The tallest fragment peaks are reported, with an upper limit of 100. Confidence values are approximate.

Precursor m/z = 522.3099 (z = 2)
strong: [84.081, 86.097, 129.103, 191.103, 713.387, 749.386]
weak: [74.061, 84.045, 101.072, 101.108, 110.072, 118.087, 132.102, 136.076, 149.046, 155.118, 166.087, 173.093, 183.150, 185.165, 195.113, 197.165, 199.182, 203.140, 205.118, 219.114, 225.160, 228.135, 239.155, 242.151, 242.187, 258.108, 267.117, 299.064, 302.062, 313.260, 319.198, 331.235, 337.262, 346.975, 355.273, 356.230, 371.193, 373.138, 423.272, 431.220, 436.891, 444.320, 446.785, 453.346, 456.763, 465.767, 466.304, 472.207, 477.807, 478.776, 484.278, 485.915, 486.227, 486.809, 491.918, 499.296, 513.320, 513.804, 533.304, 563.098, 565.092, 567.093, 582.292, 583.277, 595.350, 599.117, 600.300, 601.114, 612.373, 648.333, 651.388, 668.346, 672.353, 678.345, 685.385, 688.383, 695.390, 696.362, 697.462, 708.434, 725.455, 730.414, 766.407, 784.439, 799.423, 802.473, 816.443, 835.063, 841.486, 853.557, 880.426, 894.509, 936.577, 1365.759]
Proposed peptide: KVQEDIKAL - 0.75; else KLDNEIKAL - 0.25
More than one peptide fits the precursor and some of the fragments.
Measured neutral mass: 1042.605 Da
Peaks accounted for (best match): imm E-H2O 84.05, imm K-NH3 84.08, imm L/I 86.10, imm Q 101.07, a1 101.11, y1 132.10, y2 203.14, y3 331.24, b3 356.23, y4 444.32, b8^2+ 456.76, precursor-NH3^2+ 513.80, b5-H2O 582.29, b5-NH3 583.28, b5 600.30, a6 685.39, y6 688.38, b6-NH3 696.36, b6 713.39, y7-NH3 799.42, y7 816.44, b7 841.49, b8-H2O 894.51
Probably co-isolated: KLIQELKTA/2 at m/z 522.33, with y2 191.10, b2 242.19, y3 319.20, b3 355.27, b5 612.37, b6 725.46, y7 802.47, b7 853.56

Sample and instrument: The biological source of the sample is Homo sapiens. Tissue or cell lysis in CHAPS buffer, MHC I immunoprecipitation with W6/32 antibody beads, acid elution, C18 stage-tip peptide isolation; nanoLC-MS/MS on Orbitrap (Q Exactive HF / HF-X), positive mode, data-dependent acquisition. Sample details: extract: MHC class I immunoprecipitated peptides. Sample preparation did not include digestion with a protease.